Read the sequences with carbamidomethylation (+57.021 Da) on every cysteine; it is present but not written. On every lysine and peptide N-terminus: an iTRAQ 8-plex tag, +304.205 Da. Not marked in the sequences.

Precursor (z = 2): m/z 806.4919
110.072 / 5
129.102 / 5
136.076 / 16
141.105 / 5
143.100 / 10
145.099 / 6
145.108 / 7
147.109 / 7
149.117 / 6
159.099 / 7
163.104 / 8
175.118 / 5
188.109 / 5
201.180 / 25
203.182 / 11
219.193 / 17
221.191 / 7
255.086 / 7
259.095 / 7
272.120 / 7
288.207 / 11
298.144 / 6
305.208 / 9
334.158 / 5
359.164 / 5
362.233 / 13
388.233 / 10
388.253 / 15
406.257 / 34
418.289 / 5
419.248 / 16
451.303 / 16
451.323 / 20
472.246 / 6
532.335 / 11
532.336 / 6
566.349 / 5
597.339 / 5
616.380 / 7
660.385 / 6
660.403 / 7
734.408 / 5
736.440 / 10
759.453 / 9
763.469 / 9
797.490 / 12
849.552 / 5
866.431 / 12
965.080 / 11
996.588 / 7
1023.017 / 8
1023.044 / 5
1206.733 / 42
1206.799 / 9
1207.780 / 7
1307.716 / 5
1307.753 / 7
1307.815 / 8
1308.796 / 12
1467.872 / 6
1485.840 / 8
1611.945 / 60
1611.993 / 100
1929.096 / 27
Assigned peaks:
305.208 cleaved tag
406.257 b1
451.323 y1
566.349 y2
736.440 y4
763.469 b4
797.490 p-H2O++
996.588 y6
1206.733 y8
1611.993 p
Match: TPLFLGLDK - very strong, 99%
Chemical formula: C62[13C]14H126N16[15N]2O19; Precursor error: -10.2 ppm; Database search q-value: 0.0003; Precursor neutral mass: 1610.969 Da; Residues whose order the peaks leave open: P2-L3, G6-L7

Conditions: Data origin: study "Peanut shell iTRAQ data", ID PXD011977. The sample was obtained from Arachis hypogaea. Recorded for this sample: run type: fraction series; material: shell; extract: high-pH reversed-phase peptide fraction; itraq channels: mixed treatment conditions. Digest: trypsin. Mass spectrometer used: TripleTOF 5600.